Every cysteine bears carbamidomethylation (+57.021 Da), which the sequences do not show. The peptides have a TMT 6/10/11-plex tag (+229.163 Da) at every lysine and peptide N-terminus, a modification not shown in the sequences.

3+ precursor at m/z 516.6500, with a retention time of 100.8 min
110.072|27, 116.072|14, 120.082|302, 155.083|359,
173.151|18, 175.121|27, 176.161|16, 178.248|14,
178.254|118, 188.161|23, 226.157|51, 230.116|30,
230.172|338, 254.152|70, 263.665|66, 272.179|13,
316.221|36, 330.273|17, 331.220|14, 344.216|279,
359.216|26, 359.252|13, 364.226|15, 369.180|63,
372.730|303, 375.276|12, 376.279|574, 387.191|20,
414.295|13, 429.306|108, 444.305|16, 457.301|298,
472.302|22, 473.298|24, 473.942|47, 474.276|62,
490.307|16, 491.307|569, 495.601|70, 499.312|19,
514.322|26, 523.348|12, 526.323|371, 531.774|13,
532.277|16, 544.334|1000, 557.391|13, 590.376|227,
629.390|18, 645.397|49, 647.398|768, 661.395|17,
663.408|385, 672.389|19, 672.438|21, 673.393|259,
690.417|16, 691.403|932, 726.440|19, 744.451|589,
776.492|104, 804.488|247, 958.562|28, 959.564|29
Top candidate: NLSFLPGVDK (confidence 99%)
Modified residues: only the fixed ones
Mass error: +10.1 ppm
Cleavages seen: 9 of 9
Protein: Phosphoesterase RecJ domain protein (Dhaf_3674, B8FR04)
Location: 60-69
Precursor neutral mass: 1546.928 Da
Stretches of unproven order: none
Annotated peaks: 120.082 = F immonium | 155.083 = internal PG | 230.172 = tag ion | 254.152 = internal PGV | 316.221 = a1 | 344.216 = b1 | 359.252 = y1-NH3 | 369.180 = internal PGVD | 372.730 = y5++ | 376.279 = y1 | 429.306 = a2 | 457.301 = b2 | 473.298 = y2-H2O | 474.276 = y2-NH3 | 491.307 = y2 | 526.323 = b3-H2O | 544.334 = b3 | 590.376 = y3 | 629.390 = y4-H2O | 647.398 = y4 | 663.408 = a4 | 673.393 = b4-H2O | 691.403 = b4 | 726.440 = y5-H2O | 744.451 = y5 | 776.492 = a5 | 804.488 = b5 | 958.562 = b7 | 959.564 = b7 iso1

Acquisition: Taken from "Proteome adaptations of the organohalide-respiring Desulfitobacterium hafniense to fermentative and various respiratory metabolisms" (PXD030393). The sample comes from Desulfitobacterium hafniense DCB-2. The peptides come from proteins digested with trypsin. MS2 spectra: HCD, acquired on Orbitrap Fusion Lumos.